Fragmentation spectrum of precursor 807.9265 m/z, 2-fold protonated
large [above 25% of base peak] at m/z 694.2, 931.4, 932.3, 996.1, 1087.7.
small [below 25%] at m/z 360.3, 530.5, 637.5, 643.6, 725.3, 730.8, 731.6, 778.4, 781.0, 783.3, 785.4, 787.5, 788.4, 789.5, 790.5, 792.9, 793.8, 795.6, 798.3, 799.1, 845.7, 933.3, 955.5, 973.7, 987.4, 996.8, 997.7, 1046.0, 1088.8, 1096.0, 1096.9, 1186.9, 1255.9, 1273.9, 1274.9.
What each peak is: 360.3 is y3, 530.5 is y5, 637.5 is y12^2+, 643.6 is y6, 694.2 is y13^2+, 799.1 is precursor-H2O^2+, 845.7 is y8, 973.7 is y9, 1087.7 is y10, 1088.8 is y10 13C, 1186.9 is y11, 1255.9 is b12, 1273.9 is y12, 1274.9 is y12 13C
Match: EVISVNQDSLGIQGR, 99%
Error: +0.7 ppm | Matched intensity: 28% | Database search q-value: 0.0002 | Neutral mass: 1613.838 Da

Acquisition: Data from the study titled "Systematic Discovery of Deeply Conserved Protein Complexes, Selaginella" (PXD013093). Taxon: Selaginella moellendorffii. Recorded for this sample: run type: fraction series; material: green tissue; extract: native protein extract, size exclusion chromatography; fraction: SEC fraction 05. The digesting enzyme was trypsin. The measurements were made on Orbitrap Fusion Lumos. Expect fragment mass errors of up to 0.5 m/z.